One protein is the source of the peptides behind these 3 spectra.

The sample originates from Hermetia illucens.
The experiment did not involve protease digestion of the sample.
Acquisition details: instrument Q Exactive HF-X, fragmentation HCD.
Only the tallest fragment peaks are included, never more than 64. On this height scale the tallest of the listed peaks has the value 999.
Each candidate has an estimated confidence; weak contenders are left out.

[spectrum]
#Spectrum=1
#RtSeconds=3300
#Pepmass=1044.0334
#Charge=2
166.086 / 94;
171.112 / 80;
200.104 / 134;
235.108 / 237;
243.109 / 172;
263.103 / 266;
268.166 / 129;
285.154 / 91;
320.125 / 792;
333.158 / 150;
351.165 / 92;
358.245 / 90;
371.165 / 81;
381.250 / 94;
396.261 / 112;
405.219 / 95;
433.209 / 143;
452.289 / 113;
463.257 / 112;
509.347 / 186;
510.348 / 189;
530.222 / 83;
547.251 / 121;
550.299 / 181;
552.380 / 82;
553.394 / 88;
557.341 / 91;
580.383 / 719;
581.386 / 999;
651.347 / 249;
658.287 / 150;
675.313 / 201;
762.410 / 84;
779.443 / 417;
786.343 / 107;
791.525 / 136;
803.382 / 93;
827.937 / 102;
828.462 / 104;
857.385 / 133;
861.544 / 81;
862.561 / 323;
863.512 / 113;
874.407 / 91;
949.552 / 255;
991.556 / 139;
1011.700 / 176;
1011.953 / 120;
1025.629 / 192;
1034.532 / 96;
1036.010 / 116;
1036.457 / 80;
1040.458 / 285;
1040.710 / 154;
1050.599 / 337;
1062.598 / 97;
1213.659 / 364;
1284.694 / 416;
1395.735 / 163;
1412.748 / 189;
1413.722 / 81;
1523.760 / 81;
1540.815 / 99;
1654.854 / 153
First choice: DFGLNQQAYTGIKTKAQGF (confident)
Identified fragments: {"y1": 166.086, "y3": 351.165, "y5": 550.299, "y6": 651.347, "y7": 779.443, "y9": 949.552, "y10": 1050.599, "y11": 1213.659, "y12": 1284.694, "y13": 1412.748, "y14": 1540.815, "y15": 1654.854, "y15^2": 827.937, "b2": 263.103, "b3": 320.125, "b4": 433.209, "b5": 547.251, "b6": 675.313, "b8": 874.407, "y3-H2O": 333.158, "y7-NH3": 762.410, "y13-NH3": 1395.735, "b5-NH3": 530.222, "b6-NH3": 658.287, "b7-NH3": 786.343, "b8-NH3": 857.385, "a2": 235.108, "int(GL)": 171.112, "int(QA)": 200.104, "int(NQ)": 243.109, "int(GLN)": 285.154, "int(KTK)": 358.245}

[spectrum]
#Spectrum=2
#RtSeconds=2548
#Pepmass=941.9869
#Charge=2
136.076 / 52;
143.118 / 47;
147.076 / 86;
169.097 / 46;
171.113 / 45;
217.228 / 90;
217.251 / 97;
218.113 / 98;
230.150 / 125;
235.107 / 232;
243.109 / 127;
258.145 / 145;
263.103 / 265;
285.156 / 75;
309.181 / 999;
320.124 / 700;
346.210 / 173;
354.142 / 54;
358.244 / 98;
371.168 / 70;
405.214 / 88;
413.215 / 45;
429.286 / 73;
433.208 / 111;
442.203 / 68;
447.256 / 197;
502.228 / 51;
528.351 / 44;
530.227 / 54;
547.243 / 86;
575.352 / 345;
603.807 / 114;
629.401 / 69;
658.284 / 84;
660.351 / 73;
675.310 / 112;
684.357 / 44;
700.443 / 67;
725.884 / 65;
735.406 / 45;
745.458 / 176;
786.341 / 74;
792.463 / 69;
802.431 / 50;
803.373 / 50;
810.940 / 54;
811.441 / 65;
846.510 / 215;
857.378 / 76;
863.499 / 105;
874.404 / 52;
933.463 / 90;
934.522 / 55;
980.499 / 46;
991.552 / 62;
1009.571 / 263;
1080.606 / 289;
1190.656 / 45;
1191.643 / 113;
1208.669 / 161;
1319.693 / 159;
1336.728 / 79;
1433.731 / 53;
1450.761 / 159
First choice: DFGLNQQAYTGIKTKAQ (confident)
Identified fragments: {"y1": 147.076, "y2": 218.113, "y3": 346.210, "y4": 447.256, "y5": 575.352, "y7": 745.458, "y8": 846.510, "y9": 1009.571, "y10": 1080.606, "y11": 1208.669, "y12": 1336.728, "y13": 1450.761, "y13^2": 725.884, "y15^2": 810.940, "b2": 263.103, "b3": 320.124, "b4": 433.208, "b5": 547.243, "b6": 675.310, "b7": 803.373, "b8": 874.404, "y9-H2O": 991.552, "y11-H2O": 1190.656, "y11-NH3": 1191.643, "y12-NH3": 1319.693, "y12-NH3^2": 660.351, "y13-NH3": 1433.731, "y15-NH3^2": 802.431, "b5-NH3": 530.227, "b6-NH3": 658.284, "b7-NH3": 786.341, "b8-NH3": 857.378, "a2": 235.107, "a4": 405.214, "parent-NH3^2": 933.463, "int(GL-CO)": 143.118, "int(GL)": 171.113, "int(KT)": 230.150, "int(NQ)": 243.109, "int(GLN)": 285.156, "int(KTK)": 358.244, "int(NQQ)": 371.168, "int(GLNQ)": 413.215, "int(NQQA)": 442.203, "Y immonium": 136.076, "y15^2 13C": 811.441}

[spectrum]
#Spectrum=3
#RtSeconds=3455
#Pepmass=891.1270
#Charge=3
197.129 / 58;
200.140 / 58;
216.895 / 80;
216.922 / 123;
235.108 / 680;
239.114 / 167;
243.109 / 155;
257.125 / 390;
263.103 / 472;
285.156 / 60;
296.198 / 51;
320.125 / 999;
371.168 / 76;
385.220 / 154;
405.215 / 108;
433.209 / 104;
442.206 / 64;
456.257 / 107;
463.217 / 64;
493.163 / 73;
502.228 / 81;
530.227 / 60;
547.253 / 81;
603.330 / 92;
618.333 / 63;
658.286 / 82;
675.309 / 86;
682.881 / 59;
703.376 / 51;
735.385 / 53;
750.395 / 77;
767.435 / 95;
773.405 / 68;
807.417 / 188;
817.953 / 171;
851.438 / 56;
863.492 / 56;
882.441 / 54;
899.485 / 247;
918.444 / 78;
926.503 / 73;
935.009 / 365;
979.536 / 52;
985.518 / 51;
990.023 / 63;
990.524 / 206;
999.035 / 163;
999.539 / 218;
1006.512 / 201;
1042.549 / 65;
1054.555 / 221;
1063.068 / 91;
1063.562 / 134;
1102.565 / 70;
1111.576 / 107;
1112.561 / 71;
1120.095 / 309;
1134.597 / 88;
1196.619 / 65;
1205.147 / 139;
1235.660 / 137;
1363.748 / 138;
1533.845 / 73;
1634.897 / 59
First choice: DFGLNQQAYTGIKTKAQGFFAKTH (confident)
Identified fragments: {"y2": 257.125, "y3": 385.220, "y4": 456.257, "y5": 603.330, "y6": 750.395, "y7": 807.417, "y9": 1006.512, "y10": 1134.597, "y11": 1235.660, "y11^2": 618.333, "y12": 1363.748, "y14": 1533.845, "y14^2": 767.435, "y15": 1634.897, "y15^2": 817.953, "y16^2": 899.485, "y17^2": 935.009, "y18^2": 999.035, "y19^2": 1063.068, "y20^2": 1120.095, "y22^2": 1205.147, "b2": 263.103, "b3": 320.125, "b4": 433.209, "b5": 547.253, "b6": 675.309, "y2-H2O": 239.114, "y8-NH3": 918.444, "y17-NH3^2": 926.503, "y18-H2O^2": 990.023, "y18-NH3^2": 990.524, "y19-NH3^2": 1054.555, "y20-NH3^2": 1111.576, "y22-NH3^2": 1196.619, "b5-NH3": 530.227, "b6-NH3": 658.286, "a2": 235.108, "a4": 405.215, "int(KA)": 200.140, "int(NQ)": 243.109, "int(GLN)": 285.156, "int(NQQ)": 371.168, "int(NQQA)": 442.206, "y18^2 13C": 999.539, "y19^2 13C": 1063.562}

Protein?
Hemolectin (HERILL_LOCUS4821, A0A7R8UJC9).

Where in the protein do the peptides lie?
DFGLNQQAYTGIKTKAQ (19-35), DFGLNQQAYTGIKTKAQGF (19-37), DFGLNQQAYTGIKTKAQGFFAKTH (19-42).

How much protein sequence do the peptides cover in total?
They cover 2% of the protein, 24 of its 1120 residues.